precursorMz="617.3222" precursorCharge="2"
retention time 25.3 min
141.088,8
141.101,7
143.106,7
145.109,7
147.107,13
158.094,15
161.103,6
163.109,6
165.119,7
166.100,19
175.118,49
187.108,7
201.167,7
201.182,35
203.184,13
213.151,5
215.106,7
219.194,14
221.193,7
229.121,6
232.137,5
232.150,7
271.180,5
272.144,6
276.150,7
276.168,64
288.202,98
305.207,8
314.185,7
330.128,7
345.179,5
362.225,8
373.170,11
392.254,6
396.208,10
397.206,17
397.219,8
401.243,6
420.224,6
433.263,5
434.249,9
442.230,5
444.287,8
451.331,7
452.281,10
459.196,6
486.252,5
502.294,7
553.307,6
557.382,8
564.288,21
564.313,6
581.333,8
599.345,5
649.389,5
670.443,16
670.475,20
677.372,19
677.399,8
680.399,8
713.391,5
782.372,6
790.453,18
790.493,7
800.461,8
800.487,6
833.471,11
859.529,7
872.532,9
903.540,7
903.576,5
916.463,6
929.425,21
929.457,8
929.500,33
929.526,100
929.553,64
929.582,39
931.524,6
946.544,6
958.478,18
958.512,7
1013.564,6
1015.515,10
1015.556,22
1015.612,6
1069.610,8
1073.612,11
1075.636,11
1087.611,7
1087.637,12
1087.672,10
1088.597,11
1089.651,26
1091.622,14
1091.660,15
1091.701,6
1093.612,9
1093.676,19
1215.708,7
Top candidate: [iTRAQ8plex]-FEVYDTR - 0.90
Elemental formula: C49[13C]7H84N13[15N]O17 | Cleavages seen: 5 of 6 | Source protein: C2 domain-containing protein (CPNE7, A0ABI7VQV4) | Position in protein: 91-97 | Species: Felis catus | Precursor neutral mass: 1232.630 Da | Residues the ladder does not order: Y4-D5
Marked peaks: 175.118 -> y1; 276.168 -> y2; 782.372 -> y6; 452.281 -> b1; 581.333 -> b2; 680.399 -> b3; 958.478 -> b5; 158.094 -> y1-NH3

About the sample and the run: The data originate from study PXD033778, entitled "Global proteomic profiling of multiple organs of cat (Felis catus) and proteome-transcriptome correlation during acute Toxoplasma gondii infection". Biological source: Felis catus. Experimental condition: time: 7 days post-infection. Cleavage enzyme: trypsin. Instrument = TripleTOF 5600.